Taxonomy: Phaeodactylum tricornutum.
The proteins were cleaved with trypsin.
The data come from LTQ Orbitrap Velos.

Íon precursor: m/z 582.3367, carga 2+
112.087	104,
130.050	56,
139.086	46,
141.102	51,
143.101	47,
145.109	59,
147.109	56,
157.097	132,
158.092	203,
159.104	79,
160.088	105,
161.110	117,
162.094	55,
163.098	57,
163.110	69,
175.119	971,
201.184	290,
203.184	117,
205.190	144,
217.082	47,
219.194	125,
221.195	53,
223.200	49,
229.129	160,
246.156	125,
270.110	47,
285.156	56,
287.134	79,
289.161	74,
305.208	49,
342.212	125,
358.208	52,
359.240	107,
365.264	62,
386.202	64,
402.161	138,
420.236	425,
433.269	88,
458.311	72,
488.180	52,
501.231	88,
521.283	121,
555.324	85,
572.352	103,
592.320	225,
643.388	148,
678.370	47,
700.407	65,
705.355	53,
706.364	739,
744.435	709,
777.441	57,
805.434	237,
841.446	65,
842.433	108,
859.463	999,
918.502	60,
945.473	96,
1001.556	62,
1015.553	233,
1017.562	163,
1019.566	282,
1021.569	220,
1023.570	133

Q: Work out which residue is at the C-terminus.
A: That is arginine (R).

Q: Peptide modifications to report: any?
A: Yes. Reportable: an iTRAQ 8-plex tag on the N-terminus.

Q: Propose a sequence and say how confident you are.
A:
1. [iTRAQ8plex]-DTANVLAR (prob. 95%)

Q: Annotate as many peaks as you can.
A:
- 175.119: y1
- 246.156: y2
- 359.240: y3
- 458.311: y4
- 572.352: y5
- 643.388: y6
- 744.435: y7
- 420.236: b1
- 521.283: b2
- 592.320: b3
- 706.364: b4
- 805.434: b5
- 158.092: y1-NH3
- 229.129: y2-NH3
- 342.212: y3-NH3
- 555.324: y5-NH3
- 678.370: a4
- 777.441: a5
- 285.156: internal-ANV
- 287.134: internal-TAN
- 386.202: internal-TANV
- 112.087: imm. R-NH3

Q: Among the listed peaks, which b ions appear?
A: b1, b2, b3, b4 and b5.

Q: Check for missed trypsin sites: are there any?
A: No site was missed.